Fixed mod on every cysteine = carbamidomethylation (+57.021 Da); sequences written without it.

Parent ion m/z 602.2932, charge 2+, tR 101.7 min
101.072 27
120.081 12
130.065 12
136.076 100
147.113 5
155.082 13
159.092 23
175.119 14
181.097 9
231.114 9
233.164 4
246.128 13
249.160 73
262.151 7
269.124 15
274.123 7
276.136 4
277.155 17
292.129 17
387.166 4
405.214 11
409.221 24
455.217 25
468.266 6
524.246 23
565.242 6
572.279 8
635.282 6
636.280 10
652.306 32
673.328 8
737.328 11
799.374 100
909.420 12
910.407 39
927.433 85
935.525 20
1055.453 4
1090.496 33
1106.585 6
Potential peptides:
1. IYQFQDFSR - 99%
Formula: C56H78N14O16 | Share of listed intensity explained: 77% | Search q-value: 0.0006 | From protein: Pre-rRNA-processing protein TSR1 homolog (SMG6, A0A8V1ANL1) | Location: 531-539 | Observed mass: 1202.572 Da
Assignments:
  136.076 imm(Y)
  799.374 y6
  927.433 y7
  249.160 a2
  910.407 y7-NH3
  1090.496 y8
  652.306 y5
  101.072 imm(Q)
  455.217 y7-H2O^2
  409.221 y3
  524.246 y4
  277.155 b2
  292.129 YQ internal
  175.119 y1
  909.420 y7-H2O
  120.081 imm(F)
  405.214 b3
  262.151 y2
  635.282 y5-NH3
  276.136 QF internal

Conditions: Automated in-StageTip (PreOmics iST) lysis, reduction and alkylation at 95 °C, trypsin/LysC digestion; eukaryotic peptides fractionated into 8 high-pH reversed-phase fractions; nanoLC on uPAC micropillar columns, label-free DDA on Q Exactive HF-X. The sample: organism: Gallus gallus; fraction: high-pH fraction 7. Peptides were produced with trypsin as the protease. Spectra were acquired by HCD fragmentation.